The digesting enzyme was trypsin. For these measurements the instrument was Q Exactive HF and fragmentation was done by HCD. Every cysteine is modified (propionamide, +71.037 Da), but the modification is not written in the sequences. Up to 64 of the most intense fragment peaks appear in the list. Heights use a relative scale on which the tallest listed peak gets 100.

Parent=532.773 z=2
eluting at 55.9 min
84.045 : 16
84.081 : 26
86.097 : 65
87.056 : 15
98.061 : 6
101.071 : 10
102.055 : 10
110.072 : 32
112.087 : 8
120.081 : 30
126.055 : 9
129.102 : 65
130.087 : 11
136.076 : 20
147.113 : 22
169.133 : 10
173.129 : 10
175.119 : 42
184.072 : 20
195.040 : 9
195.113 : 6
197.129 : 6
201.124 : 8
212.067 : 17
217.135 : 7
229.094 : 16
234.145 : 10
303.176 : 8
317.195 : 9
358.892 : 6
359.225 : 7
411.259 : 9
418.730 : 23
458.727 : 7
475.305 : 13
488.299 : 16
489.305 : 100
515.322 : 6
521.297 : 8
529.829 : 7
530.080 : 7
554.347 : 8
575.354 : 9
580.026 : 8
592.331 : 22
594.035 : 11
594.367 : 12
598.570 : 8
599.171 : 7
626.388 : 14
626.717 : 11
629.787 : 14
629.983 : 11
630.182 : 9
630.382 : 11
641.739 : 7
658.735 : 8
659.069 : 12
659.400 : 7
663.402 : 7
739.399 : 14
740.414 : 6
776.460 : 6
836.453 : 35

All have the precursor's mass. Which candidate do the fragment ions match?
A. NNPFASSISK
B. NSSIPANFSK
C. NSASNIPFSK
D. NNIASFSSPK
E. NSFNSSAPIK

A: NNPFASSISK. Matched b and y ions stand at 8 for A, 2 for B, 2 for C, 4 for D and 2 for E.

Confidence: very high, 99%
Labelled peaks: 86.097 [imm. L/I], 129.102 [y1-H2O], 836.453 [y8], 120.081 [imm. F], 84.081 [imm. K-NH3], 418.730 [y8²⁺], 147.113 [y1], 592.331 [y6], 212.067 [b2-NH3], 229.094 [b2], 87.056 [a1], 739.399 [y7], 130.087 [y1-NH3], 234.145 [y2], 521.297 [y5]